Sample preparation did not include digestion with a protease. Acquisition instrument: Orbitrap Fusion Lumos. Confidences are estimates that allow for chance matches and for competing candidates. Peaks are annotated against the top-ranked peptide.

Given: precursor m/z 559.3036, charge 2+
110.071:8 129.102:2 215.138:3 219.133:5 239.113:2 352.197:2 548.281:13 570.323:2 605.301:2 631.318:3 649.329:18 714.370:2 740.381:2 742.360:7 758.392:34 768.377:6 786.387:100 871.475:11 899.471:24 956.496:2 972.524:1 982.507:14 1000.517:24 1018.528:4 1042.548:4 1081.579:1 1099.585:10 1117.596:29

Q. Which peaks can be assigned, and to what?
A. 110.071 = imm H; 215.138 = int IT; 219.133 = y2; 239.113 = int TH; 352.197 = int THI; 548.281 = b4; 570.323 = y5; 631.318 = b5-H2O; 649.329 = b5; 758.392 = a6; 768.377 = b6-H2O; 786.387 = b6; 871.475 = a7; 899.471 = b7; 972.524 = a8; 982.507 = b8-H2O; 1000.517 = b8; 1117.596 = precursor

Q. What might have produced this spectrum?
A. RLYDTHITV (99%)

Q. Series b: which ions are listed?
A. b4, b5, b6, b7 and b8.

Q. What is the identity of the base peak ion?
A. The ion observed at m/z 786.387 is b6. It represents the first 6 residues (RLYDTH), charge 1+.